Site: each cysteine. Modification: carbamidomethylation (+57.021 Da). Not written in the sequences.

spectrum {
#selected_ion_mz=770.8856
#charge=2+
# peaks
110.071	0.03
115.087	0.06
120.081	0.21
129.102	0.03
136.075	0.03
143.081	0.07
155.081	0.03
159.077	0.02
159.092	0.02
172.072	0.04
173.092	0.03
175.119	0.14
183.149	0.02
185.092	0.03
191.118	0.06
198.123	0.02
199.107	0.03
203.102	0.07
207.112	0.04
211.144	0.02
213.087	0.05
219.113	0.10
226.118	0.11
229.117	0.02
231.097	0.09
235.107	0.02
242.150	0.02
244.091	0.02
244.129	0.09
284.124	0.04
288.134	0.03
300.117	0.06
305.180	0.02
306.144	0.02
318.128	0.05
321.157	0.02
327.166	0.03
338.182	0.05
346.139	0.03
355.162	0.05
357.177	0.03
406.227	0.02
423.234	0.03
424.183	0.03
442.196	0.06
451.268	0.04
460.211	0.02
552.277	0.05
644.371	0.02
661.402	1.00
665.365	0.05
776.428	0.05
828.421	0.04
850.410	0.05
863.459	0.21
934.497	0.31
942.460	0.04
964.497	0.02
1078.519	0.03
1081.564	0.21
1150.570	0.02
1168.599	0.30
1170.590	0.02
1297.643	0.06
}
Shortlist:
1) AATESFASDPILYR, confident, 99%
Intensity explained: 83%
Bonds covered: 11 of 13
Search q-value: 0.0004
Order not shown by the fragments: P10-I11
Identified fragments:
115.087: a_2
120.081: imm(F)
136.075: imm(Y)
143.081: b_2
155.081: int AT-18
159.077: int AS
173.092: int AT
175.119: y_1
183.149: int PI-28
185.092: int DP-28
191.118: int FA-28
203.102: int TE-28
207.112: int SF-28
211.144: int PI
213.087: int DP
219.113: int FA
226.118: b_3-18
231.097: int TE
235.107: int SF
244.129: b_3
288.134: int SFA-18
300.117: int SDP
306.144: int SFA
318.128: int TES
321.157: y_2-17
338.182: y_2
355.162: b_4-18
442.196: b_5-18
451.268: y_3
644.371: y_5-17
661.402: y_5
776.428: y_6
863.459: y_7
934.497: y_8
1081.564: y_9
1168.599: y_10
1297.643: y_11

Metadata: The sample was obtained from Rattus norvegicus. The sample: material: bone marrow mesenchymal stem cells (lysate); pull-down: anti-IPO7 antibody; extract: immunoprecipitate. The peptides come from proteins digested with trypsin. These spectra were measured on Q Exactive. Fragments with a clear isotope pattern were recalculated as singly charged ions.